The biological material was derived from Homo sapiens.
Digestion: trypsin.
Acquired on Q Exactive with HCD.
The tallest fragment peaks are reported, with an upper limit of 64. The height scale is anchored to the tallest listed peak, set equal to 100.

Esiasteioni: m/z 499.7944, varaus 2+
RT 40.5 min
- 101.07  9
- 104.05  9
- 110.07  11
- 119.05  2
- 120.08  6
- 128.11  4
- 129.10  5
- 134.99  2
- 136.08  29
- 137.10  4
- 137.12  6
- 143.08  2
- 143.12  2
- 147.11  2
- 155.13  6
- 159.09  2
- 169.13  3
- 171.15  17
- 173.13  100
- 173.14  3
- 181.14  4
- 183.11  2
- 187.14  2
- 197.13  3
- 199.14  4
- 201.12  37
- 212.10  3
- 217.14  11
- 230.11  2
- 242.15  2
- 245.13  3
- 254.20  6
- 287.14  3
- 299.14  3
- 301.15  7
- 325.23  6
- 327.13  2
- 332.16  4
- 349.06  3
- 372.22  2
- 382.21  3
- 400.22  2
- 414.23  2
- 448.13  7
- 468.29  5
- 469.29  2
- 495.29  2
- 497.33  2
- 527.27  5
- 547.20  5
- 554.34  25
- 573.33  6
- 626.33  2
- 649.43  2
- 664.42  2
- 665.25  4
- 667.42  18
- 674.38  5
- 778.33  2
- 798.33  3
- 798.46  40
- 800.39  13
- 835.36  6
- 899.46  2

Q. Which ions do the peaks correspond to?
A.
- 173.13: a2
- 798.46: y8
- 201.12: b2
- 554.34: y6
- 667.42: y7
- 217.14: int. ML-CO
- 104.05: immonium M
- 301.15: int. GTAA
- 137.12: y1-H2O
- 254.20: y2
- 325.23: y3
- 155.13: y1
- 332.16: b3
- 245.13: int. ML
- 212.10: int. GTA-H2O
- 242.15: int. AAV
- 230.11: int. GTA
- 497.33: y5
- 143.08: int. AA
- 183.11: b2-H2O

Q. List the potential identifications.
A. TVMLGTAAVK[Label:13C(6)15N(2)] - confident, 99%

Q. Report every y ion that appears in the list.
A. y1, y2, y3, y5, y6, y7 and y8.

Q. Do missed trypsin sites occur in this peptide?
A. Zero missed sites.

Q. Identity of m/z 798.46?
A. The ion at m/z 798.46 is y8, corresponding to the last 8 residues (MLGTAAVK), charge 1+.